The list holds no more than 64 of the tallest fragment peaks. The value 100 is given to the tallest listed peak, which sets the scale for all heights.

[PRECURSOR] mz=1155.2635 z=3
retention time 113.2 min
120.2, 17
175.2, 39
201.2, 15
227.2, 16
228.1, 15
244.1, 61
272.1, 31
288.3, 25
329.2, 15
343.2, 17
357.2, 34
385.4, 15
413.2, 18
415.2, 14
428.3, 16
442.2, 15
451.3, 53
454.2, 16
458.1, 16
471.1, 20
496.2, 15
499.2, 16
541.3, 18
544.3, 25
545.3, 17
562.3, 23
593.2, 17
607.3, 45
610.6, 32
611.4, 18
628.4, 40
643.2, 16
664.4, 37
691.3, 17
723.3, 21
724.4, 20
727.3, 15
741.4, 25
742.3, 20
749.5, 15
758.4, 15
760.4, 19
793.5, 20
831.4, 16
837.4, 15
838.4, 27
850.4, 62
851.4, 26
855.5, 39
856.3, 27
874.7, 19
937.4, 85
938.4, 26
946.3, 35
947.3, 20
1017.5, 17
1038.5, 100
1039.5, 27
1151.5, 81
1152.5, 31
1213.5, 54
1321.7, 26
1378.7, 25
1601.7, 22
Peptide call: SIALNELNPGGSNTFVADALTGGILTSGENVYLR [0.99]
Calculated monoisotopic mass: 3462.7631 Da; Precursor mass error: +1.6 ppm; Source protein: YomR (SPN3US_0168, G5DER1); Residues: 741-774; Taxon: Salmonella phage
What each peak is: 175.2 = y1 | 288.3 = y2 | 451.3 = y3 | 664.4 = y5 | 793.5 = y6 | 850.4 = y7 | 937.4 = y8 | 1038.5 = y9 | 1151.5 = y10 | 1321.7 = y12 | 1378.7 = y13 | 201.2 = b2 | 272.1 = b3 | 499.2 = b5 | 628.4 = b6 | 741.4 = b7 | 855.5 = b8 | 428.3 = b8^2+ | 758.4 = b15^2+ | 1213.5 = b25^2+ | 723.3 = b7-18 | 837.4 = b8-18 | 838.4 = b8-17 | 244.1 = a3 | 357.2 = a4 | 120.2 = imm. F | 851.4 = y7 M+1 | 856.3 = b8 M+1 | 938.4 = y8 M+1 | 1039.5 = y9 M+1 | 1152.5 = y10 M+1

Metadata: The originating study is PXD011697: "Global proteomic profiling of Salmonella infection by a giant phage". Derived from Salmonella phage SPN3US. Sample conditions: material: cells; medium: M9CA medium with glucose. Digested with trypsin. Instrument = Orbitrap Fusion Lumos. Fragment tolerance: 0.5 m/z.